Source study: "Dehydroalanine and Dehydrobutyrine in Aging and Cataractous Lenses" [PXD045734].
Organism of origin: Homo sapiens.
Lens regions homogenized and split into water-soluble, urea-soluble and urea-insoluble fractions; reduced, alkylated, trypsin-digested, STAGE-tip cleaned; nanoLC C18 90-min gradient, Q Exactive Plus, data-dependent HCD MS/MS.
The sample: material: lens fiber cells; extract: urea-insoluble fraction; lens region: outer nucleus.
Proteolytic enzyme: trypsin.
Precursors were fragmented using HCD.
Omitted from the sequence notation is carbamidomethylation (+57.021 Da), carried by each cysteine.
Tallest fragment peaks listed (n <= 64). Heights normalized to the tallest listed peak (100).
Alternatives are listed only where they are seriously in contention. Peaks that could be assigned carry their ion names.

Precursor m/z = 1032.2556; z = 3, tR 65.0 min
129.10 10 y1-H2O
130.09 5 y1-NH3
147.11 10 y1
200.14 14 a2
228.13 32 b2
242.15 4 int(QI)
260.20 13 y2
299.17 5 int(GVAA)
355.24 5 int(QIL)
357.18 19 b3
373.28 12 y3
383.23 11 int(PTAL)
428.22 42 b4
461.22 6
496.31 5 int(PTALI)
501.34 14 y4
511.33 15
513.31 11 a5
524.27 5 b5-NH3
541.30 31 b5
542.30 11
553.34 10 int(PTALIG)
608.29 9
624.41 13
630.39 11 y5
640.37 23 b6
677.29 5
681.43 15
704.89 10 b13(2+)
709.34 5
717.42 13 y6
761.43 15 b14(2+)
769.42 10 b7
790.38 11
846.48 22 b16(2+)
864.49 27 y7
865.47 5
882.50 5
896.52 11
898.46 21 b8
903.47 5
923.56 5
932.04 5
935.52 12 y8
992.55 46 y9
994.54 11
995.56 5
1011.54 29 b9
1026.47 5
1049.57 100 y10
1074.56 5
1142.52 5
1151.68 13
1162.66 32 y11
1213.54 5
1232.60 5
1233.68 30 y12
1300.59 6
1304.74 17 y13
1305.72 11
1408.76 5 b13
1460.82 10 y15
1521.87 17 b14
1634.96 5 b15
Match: NLEAIVQ[Deamidated]EIKPTALIGVAAIGGAFSEQILK - 98%
Mods: deamidation on Q7
Formula: C141H236N34O43
Calculated monoisotopic mass: 3093.7326 Da
Precursor error: +4.0 ppm
Explained intensity: 79%
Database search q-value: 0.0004
From protein: NADP-dependent malic enzyme (ME1, P48163)
Position in protein: 363-392
Taxon: Homo sapiens
Observed mass: 3093.745 Da